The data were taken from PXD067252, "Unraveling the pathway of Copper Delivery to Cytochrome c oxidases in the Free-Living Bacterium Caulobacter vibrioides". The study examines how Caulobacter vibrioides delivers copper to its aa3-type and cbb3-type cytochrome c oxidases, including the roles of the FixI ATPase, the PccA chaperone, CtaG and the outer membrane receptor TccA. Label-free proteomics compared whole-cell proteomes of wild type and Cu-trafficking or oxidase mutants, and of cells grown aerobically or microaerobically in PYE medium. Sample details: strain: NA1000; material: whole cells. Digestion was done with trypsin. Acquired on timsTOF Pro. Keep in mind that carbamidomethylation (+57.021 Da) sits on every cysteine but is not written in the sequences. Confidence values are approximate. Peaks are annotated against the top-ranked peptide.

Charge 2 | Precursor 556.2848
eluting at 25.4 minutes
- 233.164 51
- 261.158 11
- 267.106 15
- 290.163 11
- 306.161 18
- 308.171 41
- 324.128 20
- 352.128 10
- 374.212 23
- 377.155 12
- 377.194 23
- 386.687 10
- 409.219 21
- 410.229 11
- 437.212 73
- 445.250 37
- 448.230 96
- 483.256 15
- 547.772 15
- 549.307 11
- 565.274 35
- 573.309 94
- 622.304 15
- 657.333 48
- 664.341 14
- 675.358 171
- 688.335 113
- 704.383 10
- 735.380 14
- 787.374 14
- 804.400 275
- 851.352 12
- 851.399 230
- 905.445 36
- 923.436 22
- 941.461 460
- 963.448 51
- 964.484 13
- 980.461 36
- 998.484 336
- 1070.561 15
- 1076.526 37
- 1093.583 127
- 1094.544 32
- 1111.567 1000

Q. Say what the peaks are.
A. {"267.106": "internal HE", "290.163": "b3-H2O+", "306.161": "y2+", "308.171": "b3+", "324.128": "internal GHE", "377.194": "y3+", "409.219": "a4+", "437.212": "b4+", "448.230": "y4+", "547.772": "precursor-NH3++", "565.274": "b5+", "664.341": "b6+", "675.358": "y6+", "735.380": "b7+", "787.374": "y7-NH3+", "804.400": "y7+", "923.436": "y8-H2O+", "941.461": "y8+", "980.461": "y9-H2O+", "998.484": "y9+", "1111.567": "precursor+"}

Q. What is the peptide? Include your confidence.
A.
#1 IGHEQVAAMR: confident, 99%

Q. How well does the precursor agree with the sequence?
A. -4.8 ppm, based on a calculated m/z of 556.2875.

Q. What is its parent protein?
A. Methyltransferase (CCNA_01069, A0A0H3C8J9), residues 307 to 316.